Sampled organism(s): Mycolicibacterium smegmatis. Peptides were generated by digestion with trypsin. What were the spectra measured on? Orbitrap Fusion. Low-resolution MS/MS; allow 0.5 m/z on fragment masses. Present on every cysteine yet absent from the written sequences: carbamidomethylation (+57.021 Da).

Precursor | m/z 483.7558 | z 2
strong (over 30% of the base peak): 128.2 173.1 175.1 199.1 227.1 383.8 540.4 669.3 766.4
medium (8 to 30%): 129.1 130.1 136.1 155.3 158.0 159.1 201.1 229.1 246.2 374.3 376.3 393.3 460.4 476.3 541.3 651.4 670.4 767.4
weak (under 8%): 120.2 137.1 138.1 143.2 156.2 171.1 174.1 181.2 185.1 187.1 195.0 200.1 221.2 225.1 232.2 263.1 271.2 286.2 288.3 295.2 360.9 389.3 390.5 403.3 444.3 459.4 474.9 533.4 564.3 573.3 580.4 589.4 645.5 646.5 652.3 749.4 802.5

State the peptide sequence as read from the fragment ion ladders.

In neutral form, the 2+ precursor at m/z 483.7558 has a mass of 965.497 Da.

For the y series, read from the C-terminus and start from water plus a proton (19.018):
y1 175.1: +156.1 = R
y2 246.2: +71.1 = A
y3 393.3: +147.1 = F
y4 540.4: +147.1 = F
y5 669.3: +128.9 = E
y6 766.4: +97.1 = P
What is left from the last y ion to MH+: 200.1 = a gap, perhaps A + E, or L/I + S, or T + V

These singly charged ions give only part of the sequence: <200.1>PEFFAR.

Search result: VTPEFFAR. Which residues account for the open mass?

200.1 Da is VT, whose residues add up to 200.116.
Total: 965.497 Da calculated, 965.497 Da from the precursor.

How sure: 99%
Annotation:
m/z 120.2: Imm-F
m/z 173.1: a2
m/z 175.1: y1
m/z 201.1: b2
m/z 229.1: y2-NH3
m/z 246.2: y2
m/z 376.3: y3-NH3
m/z 383.8: y6++
m/z 393.3: y3
m/z 540.4: y4
m/z 541.3: y4 M+1
m/z 651.4: y5-H2O
m/z 669.3: y5
m/z 670.4: y5 M+1
m/z 749.4: y6-NH3
m/z 766.4: y6
m/z 767.4: y6 M+1